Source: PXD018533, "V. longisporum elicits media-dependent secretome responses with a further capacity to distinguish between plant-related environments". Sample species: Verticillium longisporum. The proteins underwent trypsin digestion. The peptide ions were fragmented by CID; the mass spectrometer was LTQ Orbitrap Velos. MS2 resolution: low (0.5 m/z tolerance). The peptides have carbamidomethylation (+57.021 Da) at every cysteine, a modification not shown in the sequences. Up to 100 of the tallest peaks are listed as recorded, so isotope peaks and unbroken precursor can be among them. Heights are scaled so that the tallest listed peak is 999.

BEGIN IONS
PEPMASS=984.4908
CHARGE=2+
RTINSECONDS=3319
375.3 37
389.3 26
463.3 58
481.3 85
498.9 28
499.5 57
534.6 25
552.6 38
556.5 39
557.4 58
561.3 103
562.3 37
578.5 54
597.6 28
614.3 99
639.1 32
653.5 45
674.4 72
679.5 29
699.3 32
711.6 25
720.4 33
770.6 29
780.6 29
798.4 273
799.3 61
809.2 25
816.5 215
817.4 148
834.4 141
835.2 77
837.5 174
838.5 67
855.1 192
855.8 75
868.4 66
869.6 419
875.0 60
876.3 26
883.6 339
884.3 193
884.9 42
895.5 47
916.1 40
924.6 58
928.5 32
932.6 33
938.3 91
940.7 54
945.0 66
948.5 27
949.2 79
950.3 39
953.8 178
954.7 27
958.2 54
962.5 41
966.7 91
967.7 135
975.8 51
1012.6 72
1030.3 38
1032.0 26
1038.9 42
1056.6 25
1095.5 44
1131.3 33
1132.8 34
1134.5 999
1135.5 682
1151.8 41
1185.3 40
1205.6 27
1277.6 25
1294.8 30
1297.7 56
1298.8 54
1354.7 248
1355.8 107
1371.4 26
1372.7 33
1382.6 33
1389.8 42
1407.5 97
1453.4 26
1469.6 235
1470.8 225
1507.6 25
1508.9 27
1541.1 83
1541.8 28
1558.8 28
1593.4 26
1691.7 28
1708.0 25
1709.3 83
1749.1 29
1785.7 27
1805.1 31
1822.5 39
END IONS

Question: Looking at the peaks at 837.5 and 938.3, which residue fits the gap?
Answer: The match is threonine (T): gap 100.8, residue mass 101.0.

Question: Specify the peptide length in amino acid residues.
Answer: Residues: 18.

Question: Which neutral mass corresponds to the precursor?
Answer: 1966.967 Da, from (m/z − 1.00728) × 2.

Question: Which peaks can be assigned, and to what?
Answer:
1134.5 y_9
1135.5 y_9 iso1
883.6 y_16++
1354.7 y_11
1469.6 y_12
1470.8 y_12 iso1
816.5 b_9-H2O
855.1 y_15++
837.5 y_6
834.4 b_9
1355.8 y_11 iso1
561.3 y_4
614.3 b_7
1407.5 b_14
938.3 y_7
481.3 b_6-H2O
1541.1 y_13
835.2 b_9 iso1
674.4 y_5
838.5 y_6 iso1
1297.7 y_10
1298.8 y_10 iso1
1389.8 b_14-H2O
1030.3 b_11
562.3 y_4 iso1
375.3 y_3
1294.8 b_13

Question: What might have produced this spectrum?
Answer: TTGPAADGYPVTYIWDIK
Confidence in the match: high, 99%
Not ruled out: none